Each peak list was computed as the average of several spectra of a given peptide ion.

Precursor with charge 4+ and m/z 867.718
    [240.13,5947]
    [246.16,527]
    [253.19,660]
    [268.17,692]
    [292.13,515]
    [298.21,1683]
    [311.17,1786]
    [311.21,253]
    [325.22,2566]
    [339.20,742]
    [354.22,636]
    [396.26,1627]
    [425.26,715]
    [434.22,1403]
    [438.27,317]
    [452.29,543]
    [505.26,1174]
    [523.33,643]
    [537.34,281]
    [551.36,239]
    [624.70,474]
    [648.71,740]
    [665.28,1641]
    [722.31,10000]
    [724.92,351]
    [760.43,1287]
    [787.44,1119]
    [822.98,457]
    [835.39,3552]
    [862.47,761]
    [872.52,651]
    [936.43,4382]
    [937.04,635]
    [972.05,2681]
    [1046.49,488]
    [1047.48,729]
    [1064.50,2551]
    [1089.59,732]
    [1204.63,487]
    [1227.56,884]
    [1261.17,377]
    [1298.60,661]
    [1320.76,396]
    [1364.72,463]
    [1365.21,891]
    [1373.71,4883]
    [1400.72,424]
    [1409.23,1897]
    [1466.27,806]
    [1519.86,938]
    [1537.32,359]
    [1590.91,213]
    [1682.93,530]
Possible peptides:
#1 VVVPAAIAPEIN[+0.9840]DKIRAIAVQAYQTLGC[+57.0215]AGMAR	98%
Calculated mass: 3466.8429 Da
Matched intensity: 60%
From protein: D-alanine--D-alanine ligase A (ddlA, P0A6J8)
Position in protein: 268-300
Fragment matches: 240.13 -> PAA internal | 246.16 -> y2 | 268.17 -> VPA internal | 292.13 -> YQ internal | 298.21 -> b3 | 339.20 -> VPAA internal | 434.22 -> y4 | 505.26 -> y5 | 537.34 -> b6 | 624.70 -> b18(3+) | 665.28 -> y6 | 722.31 -> y7 | 835.39 -> y8 | 936.43 -> y9 | 1046.49 -> y10-18 | 1047.48 -> y10-17 | 1064.50 -> y10 | 1089.59 -> y20(2+) | 1204.63 -> y22(2+) | 1227.56 -> y11 | 1261.17 -> y23(2+) | 1298.60 -> y12 | 1365.21 -> y25-18(2+) | 1400.72 -> y26-18(2+) | 1466.27 -> y27(2+) | 1537.32 -> y29(2+)

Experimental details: Organism(s): Escherichia coli. Tandem mass spectra were obtained by HCD.